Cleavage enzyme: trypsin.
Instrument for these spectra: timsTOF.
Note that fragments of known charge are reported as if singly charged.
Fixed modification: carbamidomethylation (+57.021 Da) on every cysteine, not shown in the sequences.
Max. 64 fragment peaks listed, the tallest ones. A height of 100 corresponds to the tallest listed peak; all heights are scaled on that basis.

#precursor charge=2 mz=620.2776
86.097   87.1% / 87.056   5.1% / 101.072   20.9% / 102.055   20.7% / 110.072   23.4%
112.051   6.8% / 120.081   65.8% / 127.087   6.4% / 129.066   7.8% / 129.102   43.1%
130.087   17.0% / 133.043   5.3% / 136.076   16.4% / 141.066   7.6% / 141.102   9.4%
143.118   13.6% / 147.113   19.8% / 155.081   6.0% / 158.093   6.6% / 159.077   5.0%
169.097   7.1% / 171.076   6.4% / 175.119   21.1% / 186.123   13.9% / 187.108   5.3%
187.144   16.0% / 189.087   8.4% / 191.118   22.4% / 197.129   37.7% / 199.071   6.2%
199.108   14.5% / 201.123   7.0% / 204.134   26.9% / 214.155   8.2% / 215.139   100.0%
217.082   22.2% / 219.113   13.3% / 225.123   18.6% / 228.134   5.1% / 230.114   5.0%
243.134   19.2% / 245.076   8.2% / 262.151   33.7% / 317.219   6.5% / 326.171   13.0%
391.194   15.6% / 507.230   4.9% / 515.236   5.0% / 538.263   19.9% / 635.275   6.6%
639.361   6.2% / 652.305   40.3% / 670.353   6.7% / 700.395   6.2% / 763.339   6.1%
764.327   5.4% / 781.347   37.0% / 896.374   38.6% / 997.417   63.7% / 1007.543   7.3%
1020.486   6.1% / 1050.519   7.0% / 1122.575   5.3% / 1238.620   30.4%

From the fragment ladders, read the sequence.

The neutral mass calculated from the precursor m/z 620.2776 and charge 2+ is 1238.541 Da.

Take water plus a proton (19.018) as the start and read the y series from the C-terminus:
y1 175.119: +156.101 = R
y2 262.151: +87.032 = S
y3 391.194: +129.043 = E
y4 538.263: +147.069 = F
y5 652.305: +114.042 = N
y6 781.347: +129.042 = E
y7 896.374: +115.027 = D
y8 997.417: +101.043 = T
Going from the last y ion to the whole peptide (MH+): 242.13 = possibly E + L/I, or K + N

These steps get as far as {242.13}TDENFESR, leaving the gaps open.

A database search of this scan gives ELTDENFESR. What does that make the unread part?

The gap of 242.13 is EL, calculated 242.127.
Calculated mass 1238.542 Da; observed 1238.541 Da.

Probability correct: 99%
Interpreted peaks: imm L/I 86.097 | imm N 87.056 | a1 102.055 | imm F 120.081 | y1-17 158.093 | y1 175.119 | internal TD-28 189.087 | internal TD-18 199.071 | a2 215.139 | internal TD 217.082 | b2-18 225.123 | b2 243.134 | internal DE 245.076 | y2 262.151 | b3-18 326.171 | y3 391.194 | y4 538.263 | y5-17 635.275 | y5 652.305 | y6-18 763.339 | y6-17 764.327 | y6 781.347 | y7 896.374 | y8 997.417